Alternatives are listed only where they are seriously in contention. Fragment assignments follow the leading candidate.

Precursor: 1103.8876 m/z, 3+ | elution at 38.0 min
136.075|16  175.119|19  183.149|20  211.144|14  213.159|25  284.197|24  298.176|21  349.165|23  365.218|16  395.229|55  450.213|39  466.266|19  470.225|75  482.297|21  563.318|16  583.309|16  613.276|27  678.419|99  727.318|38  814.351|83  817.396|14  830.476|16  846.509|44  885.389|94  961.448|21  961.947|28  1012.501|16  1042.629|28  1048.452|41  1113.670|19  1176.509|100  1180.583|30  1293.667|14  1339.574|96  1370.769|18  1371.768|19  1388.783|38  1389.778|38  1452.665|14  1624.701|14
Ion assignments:
ion	m/z
Y immonium	136.075
y1	175.119
PL-28 internal	183.149
PL internal	211.144
b2	213.159
b3	284.197
TPV internal	298.176
y2	349.165
PVPA internal	365.218
PTPV internal	395.229
y3	450.213
PLSGD internal	470.225
b5	482.297
PTPVPA internal	563.318
PLSGDI internal	583.309
y4	613.276
b7	678.419
y5	727.318
y6	814.351
b9	846.509
y7	885.389
y17^2	961.448
y17^2 M+1	961.947
b11	1042.629
y8	1048.452
b12	1113.670
y10	1176.509
y11	1339.574
b15-18	1370.769
b15-18 M+1	1371.768
b15	1388.783
b15 M+1	1389.778
y12	1452.665
y14	1624.701
Best hit: IVAPTPVPAPVATSSPLSGDIYAGYASNYTC[Propionamide]R (fairly confident, 90%)
Mods: propionamide on C31 | Mass error: +0.7 ppm | Intensity explained: 92% | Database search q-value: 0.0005

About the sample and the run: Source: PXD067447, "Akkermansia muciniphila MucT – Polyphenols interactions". The sample comes from Akkermansia muciniphila ATCC BAA-835. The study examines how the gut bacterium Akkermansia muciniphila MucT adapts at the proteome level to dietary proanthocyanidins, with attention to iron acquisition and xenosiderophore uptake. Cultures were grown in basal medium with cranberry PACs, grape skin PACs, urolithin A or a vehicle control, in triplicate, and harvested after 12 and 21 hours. Conditions of this sample: strain: MucT (ATCC BAA-835); material: cells; medium: basal medium; treatment: vehicle control; time: 21 h. The enzyme used for digestion was trypsin. Mass spectrometer Orbitrap Exploris 480, fragmentation HCD.